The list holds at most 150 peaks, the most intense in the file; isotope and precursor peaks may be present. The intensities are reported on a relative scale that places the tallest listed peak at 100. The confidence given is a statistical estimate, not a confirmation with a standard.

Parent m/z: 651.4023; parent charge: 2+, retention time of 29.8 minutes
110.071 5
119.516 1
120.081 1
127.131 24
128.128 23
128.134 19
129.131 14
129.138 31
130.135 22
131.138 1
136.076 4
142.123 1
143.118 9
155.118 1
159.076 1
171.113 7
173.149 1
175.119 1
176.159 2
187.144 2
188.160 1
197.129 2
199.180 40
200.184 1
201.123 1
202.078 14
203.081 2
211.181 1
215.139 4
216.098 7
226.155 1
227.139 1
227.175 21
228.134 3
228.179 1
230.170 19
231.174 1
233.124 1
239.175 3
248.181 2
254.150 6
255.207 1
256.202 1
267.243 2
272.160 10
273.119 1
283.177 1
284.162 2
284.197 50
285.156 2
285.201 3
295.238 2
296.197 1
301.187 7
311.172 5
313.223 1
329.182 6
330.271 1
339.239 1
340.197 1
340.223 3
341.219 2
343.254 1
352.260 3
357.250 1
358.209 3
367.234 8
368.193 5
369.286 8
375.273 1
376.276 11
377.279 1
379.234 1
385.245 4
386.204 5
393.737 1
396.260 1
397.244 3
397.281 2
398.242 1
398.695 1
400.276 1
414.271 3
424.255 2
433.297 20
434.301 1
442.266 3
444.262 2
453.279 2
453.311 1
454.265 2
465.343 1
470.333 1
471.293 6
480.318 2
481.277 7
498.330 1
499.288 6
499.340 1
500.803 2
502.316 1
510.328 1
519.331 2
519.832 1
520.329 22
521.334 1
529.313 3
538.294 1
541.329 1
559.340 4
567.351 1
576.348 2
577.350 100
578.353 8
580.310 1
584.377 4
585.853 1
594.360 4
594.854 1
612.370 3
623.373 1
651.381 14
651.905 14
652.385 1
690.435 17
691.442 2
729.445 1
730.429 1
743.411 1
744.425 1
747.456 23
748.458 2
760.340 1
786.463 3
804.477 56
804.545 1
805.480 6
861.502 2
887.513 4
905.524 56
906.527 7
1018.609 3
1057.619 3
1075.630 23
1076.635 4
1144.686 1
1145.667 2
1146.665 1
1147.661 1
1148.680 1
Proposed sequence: IIGLTGGIGSGK[TMT6plex] [very high, 99%]
PTMs: a TMT 6/10/11-plex tag on K12
Chemical formula: C55[13C]4H105N14[15N]O17
Mass error: -1.3 ppm
Share of listed intensity explained: 79%
Bonds covered: 10 of 11
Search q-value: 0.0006
Order not shown by the fragments: none
Peak assignments:
  376.276 y1+ +K[TMT6plex]
  433.297 y2+ +G
  520.329 y3+ +S
  577.350 y4+ +G
  690.435 y5+ +I
  747.456 y6+ +G
  804.477 y7+ +G
  905.524 y8+ +T
  1018.609 y9+ +L
  1075.630 y10+ +G
  227.175 b2+ +II
  284.197 b3+ +G
  397.281 b4+ +L
  498.330 b5+ +T
  612.370 b7+ +GG
  502.316 y3-H2O+
  559.340 y4-H2O+
  729.445 y6-H2O+
  730.429 y6-NH3+
  786.463 y7-H2O+
  393.737 y7-H2O++
  887.513 y8-H2O+
  444.262 y8-H2O++
  500.803 y9-H2O++
  1057.619 y10-H2O+
  529.313 y10-H2O++
  585.853 y11-H2O++
  480.318 b5-H2O+
  594.360 b7-H2O+
  199.180 a2+
  256.202 a3+
  369.286 a4+
  470.333 a5+
  584.377 a7+
  143.118 int(IG-CO)
  159.076 int(TG)
  171.113 int(IG)
  187.144 int(LT-CO)
  197.129 int(LT-H2O)
  215.139 int(LT)
  216.098 int(TGG)
  228.134 int(GGI)
  254.150 int(GLT-H2O)
  272.160 int(GLT)
  285.156 int(GGIG)
  329.182 int(GLTG)
  385.245 int(IGLT)
  230.170 whole tag
  127.131 tag reporter
  128.128 tag reporter
  128.134 tag reporter
  129.131 tag reporter
  129.138 tag reporter
  130.135 tag reporter
  131.138 tag reporter
  200.184 a2+ isotope
  228.179 b2+ isotope
  231.174 whole tag isotope
  285.201 b3+ isotope
  377.279 y1+ isotope
  434.301 y2+ isotope
  521.334 y3+ isotope
  578.353 y4+ isotope
  691.442 y5+ isotope
  748.458 y6+ isotope
  805.480 y7+ isotope
  906.527 y8+ isotope
  1076.635 y10+ isotope

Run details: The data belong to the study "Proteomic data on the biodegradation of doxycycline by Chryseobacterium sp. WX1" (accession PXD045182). The sample material stems from Chryseobacterium sp. P567. Recorded for this sample: strain: WX1; material: cells; time: 24 h; medium: doxycycline degradation medium. Protein cleavage by trypsin. How were the spectra acquired? On Orbitrap Exploris 480, using HCD.